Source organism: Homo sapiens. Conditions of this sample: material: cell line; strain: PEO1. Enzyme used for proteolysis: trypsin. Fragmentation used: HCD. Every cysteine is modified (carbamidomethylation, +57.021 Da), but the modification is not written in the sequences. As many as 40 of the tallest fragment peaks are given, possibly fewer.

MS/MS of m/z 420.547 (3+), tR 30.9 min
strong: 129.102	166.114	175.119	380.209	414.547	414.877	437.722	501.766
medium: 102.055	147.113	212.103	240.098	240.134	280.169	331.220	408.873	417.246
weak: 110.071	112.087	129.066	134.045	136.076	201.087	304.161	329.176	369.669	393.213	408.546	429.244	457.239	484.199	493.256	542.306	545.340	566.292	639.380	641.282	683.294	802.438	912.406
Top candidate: QEKDAELDRR - confident
Chemical formula: C50H86N18O20; Source protein: Coiled-coil domain-containing protein 9B (CCDC9B, Q6ZUT6); Organism: Homo sapiens; Residues whose order the peaks leave open: A5-E6, L7-D8
Peak labels: 414.88 precursor-NH3(3+) | 414.55 precursor-H2O(3+) | 166.11 y2(2+) | 380.21 y6(2+) | 501.77 y8(2+) | 437.72 y7(2+) | 175.12 y1 | 280.17 y4(2+) | 331.22 y2 | 102.06 imm(E) | 240.10 b2-H2O | 566.29 y9(2+) | 542.31 y4-NH3 | 112.09 imm(R-NH3) | 484.20 b4-NH3 | 493.26 y8-NH3(2+) | 683.29 b6-H2O | 201.09 int. AE